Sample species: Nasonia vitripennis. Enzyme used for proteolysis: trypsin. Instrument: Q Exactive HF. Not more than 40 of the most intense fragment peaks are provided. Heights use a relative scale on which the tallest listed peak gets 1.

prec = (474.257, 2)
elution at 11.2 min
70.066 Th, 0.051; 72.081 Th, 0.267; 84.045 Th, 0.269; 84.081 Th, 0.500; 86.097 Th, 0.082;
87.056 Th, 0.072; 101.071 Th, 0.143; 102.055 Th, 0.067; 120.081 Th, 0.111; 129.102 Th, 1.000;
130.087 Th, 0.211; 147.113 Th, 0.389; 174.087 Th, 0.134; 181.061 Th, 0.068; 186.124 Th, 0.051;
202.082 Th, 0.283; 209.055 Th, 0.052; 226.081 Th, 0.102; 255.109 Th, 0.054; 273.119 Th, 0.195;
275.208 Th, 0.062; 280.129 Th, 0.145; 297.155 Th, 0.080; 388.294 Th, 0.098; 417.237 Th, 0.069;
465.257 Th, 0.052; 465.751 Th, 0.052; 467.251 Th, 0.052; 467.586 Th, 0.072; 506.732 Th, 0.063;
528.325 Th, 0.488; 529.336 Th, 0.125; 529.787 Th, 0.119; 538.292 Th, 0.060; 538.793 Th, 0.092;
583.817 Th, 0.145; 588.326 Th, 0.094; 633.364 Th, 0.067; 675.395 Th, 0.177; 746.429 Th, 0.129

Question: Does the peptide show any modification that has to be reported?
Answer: No.

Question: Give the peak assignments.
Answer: y1 = 147.113, y4 = 528.325, y5 = 675.395, y6 = 746.429, y7^2+ = 417.237, b2 = 202.082, b3 = 273.119, y1-H2O = 129.102, y1-NH3 = 130.087, b3-H2O = 255.109, a1 = 87.056, a2 = 174.087, imm. P = 70.066, imm. Q-NH3 = 84.045, imm. K-NH3 = 84.081, imm. Q = 101.071, imm. F = 120.081

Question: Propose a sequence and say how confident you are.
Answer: NSAFPQRK 99%